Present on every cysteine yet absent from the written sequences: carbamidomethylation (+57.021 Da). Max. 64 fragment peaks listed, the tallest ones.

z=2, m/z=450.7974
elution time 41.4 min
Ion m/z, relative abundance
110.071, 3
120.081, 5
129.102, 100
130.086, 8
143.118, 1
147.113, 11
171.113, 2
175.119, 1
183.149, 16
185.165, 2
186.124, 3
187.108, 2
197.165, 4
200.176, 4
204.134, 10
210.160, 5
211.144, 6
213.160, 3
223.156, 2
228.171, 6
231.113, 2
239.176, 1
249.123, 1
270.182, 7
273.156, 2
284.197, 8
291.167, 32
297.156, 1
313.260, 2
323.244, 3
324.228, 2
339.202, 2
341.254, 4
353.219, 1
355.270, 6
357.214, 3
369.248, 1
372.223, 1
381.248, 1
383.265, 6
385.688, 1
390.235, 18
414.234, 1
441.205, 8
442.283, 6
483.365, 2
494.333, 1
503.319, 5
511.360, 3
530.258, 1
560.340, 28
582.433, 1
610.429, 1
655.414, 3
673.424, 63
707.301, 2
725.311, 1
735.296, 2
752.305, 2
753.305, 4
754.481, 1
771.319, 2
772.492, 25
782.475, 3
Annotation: 147.113 y(1) +K | 204.134 y(2) +G | 291.167 y(3) +S | 390.235 y(4) +V | 503.319 y(5) +I | 560.340 y(6) +G | 673.424 y(7) +I | 772.492 y(8) +V | 228.171 b(2) +KV | 341.254 b(3) +I | 511.360 b(5) +GI | 610.429 b(6) +V | 754.481 b(8) +SG | 129.102 y(1)-H2O | 130.086 y(1)-NH3 | 186.124 y(2)-H2O | 187.108 y(2)-NH3 | 273.156 y(3)-H2O | 372.223 y(4)-H2O | 655.414 y(7)-H2O | 210.160 b(2)-H2O | 211.144 b(2)-NH3 | 323.244 b(3)-H2O | 324.228 b(3)-NH3 | 381.248 b(4)-NH3 | 494.333 b(5)-NH3 | 200.176 a(2) | 313.260 a(3) | 483.365 a(5) | 582.433 a(6) | 442.283 prec-NH3++ | 143.118 int(IG-CO) | 171.113 int(IG) | 185.165 int(VI-CO) | 213.160 int(VI) | 270.182 int(VIG) | 284.197 int(IGI) | 357.214 int(GIVS) | 383.265 int(VIGI)
Matches:
1. KVIGIVSGK [99%]
Modifications: none; Matched intensity: 84%; Backbone bonds with an ion: 8 of 8; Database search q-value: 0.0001; Organism: Dehalobacter restrictus

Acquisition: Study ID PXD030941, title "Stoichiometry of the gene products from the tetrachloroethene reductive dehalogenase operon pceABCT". The sample is from Dehalobacter restrictus. The digest was prepared with trypsin. Acquisition: HCD on Orbitrap Exploris 480.